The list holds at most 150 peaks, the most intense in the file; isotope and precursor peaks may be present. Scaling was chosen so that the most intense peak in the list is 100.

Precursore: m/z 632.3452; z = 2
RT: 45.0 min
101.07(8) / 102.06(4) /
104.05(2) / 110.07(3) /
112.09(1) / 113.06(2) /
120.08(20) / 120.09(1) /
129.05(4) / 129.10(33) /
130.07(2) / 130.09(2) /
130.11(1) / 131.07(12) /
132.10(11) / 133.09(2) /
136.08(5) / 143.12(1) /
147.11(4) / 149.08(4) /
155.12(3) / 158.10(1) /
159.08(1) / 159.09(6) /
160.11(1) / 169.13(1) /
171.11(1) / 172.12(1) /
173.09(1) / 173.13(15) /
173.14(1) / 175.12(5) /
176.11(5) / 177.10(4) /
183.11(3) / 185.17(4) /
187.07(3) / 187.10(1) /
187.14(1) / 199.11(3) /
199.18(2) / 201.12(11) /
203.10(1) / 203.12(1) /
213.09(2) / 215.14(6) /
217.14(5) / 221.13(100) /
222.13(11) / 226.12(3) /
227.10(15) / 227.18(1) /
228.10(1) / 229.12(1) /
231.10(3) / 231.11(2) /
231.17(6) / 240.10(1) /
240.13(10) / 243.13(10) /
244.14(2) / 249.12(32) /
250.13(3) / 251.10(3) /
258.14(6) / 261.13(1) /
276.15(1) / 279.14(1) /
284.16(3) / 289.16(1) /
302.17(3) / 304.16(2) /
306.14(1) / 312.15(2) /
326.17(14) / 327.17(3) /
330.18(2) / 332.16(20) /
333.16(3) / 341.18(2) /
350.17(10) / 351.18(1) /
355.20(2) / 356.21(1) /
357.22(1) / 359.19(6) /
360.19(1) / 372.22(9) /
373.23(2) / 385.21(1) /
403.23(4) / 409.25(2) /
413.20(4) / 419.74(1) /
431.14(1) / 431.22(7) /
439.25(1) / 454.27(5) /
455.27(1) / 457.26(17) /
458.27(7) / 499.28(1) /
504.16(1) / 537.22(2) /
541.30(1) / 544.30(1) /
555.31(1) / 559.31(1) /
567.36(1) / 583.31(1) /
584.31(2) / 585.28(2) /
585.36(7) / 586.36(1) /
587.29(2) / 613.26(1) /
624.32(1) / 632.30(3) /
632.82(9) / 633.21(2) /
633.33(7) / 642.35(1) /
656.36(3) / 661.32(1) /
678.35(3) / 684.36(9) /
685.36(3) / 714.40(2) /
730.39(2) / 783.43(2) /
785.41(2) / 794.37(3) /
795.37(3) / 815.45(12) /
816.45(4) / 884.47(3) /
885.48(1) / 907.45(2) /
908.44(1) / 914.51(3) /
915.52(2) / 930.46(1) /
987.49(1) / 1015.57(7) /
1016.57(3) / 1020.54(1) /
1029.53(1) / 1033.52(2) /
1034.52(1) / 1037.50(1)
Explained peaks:
  102.06 Imm-E
  120.08 Imm-F
  132.10 y1
  173.13 int. TV-CO
  183.11 int. TV-H2O
  199.11 int. PE-CO
  201.12 int. TV
  203.10 int. TE-CO
  213.09 int. TE-H2O
  221.13 a2
  222.13 a2+i
  227.10 int. PE
  228.10 int. PE+i
  229.12 int. EV
  231.10 int. TE
  231.11 b2-H2O
  231.17 y2
  240.13 int. EK-H2O
  249.12 b2
  250.13 b2+i
  258.14 int. EK
  284.16 int. TVT-H2O
  302.17 int. TVT
  326.17 int. PEV
  327.17 int. PEV+i
  332.16 b3-H2O
  333.16 b3-H2O+i
  341.18 int. TEK-H2O
  350.17 b3
  351.18 b3+i
  355.20 int. EKP
  359.19 int. TEK
  360.19 int. TEK+i
  439.25 y4-H2O
  454.27 int. KPEV
  455.27 int. KPEV+i
  457.26 y4
  458.27 y4+i
  499.28 y9-H2O^2
  585.36 y5
  586.36 y5+i
  661.32 b6-H2O
  714.40 y6
  815.45 y7
  816.45 y7+i
  914.51 y8
  915.52 y8+i
  1015.57 y9
  1016.57 y9+i
  1033.52 b9
  1034.52 b9+i
Top hit: TFTVTEKPEVI
Confidence in the match: 99%
Also possible: none found
Modified residues: none
Calculated mass: 1262.6758 Da
Mass error: +0.0 ppm
Backbone bonds with an ion: 8 of 10
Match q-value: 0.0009
Protein: Immunoglobulin G-binding protein G (spg, P06654)
Protein positions: 277-287
Organism: Streptococcus sp.
Specificity: one end was not made by the enzyme
Order taken from the database: T1-F2, P8-E9

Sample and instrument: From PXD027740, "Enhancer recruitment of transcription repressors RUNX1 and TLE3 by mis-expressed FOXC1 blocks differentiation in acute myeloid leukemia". organism=Homo sapiens. The sample: clinical group: acute myeloid leukemia; treatment: FOXC1 antibody pull-down; extract: RIME immunoprecipitate. The proteins had been digested by trypsin. Acquisition details: instrument Q Exactive, fragmentation HCD.